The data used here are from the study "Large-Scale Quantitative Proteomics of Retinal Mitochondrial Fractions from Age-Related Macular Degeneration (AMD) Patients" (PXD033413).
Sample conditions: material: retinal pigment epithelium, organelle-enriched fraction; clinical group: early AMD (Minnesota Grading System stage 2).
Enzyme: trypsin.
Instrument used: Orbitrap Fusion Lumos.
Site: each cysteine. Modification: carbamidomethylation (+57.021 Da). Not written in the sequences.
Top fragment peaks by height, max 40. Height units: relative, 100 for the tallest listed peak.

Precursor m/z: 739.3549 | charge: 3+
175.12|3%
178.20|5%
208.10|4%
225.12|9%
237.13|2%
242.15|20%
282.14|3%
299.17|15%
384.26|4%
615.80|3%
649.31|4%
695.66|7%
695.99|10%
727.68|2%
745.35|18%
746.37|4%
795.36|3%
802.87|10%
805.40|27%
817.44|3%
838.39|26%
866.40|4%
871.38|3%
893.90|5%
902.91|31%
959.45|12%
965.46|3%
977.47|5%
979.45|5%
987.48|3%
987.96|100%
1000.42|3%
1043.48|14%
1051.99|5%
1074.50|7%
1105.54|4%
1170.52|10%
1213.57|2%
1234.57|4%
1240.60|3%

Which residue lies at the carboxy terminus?
Arginine (R).

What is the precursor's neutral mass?
The expression (m/z − 1.00728) × 3 evaluates to 2215.043 Da.

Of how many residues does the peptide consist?
21 residues long.

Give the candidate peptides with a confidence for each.
1) LQGLEADCVRGPDGVCLSGGR, 99%

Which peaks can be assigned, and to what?
y1 (175.12) | b2-NH3 (225.12) | b2 (242.15) | b3-NH3 (282.14) | b3 (299.17) | y12(2+) (615.80) | y6 (649.31) | y14(2+) (745.35) | y15(2+) (802.87) | y8 (805.40) | y16(2+) (838.39) | y17-H2O(2+) (893.90) | y17(2+) (902.91) | y18(2+) (959.45) | y19-NH3(2+) (979.45) | y19(2+) (987.96) | y20-NH3(2+) (1043.48) | y20(2+) (1051.99) | y11 (1074.50) | y12-NH3 (1213.57)

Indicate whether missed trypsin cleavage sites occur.
Uncut after R10; total 1.

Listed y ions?
y1, y6, y8, y11, y12, y14, y15, y16, y17, y18, y19 and y20.

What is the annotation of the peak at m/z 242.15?
The ion at m/z 242.15 is b2, corresponding to the first 2 residues (LQ), charge 1+.

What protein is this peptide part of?
Pre-B-cell leukemia transcription factor-interacting protein 1 (PBXIP1, Q96AQ6), residues 338 to 358.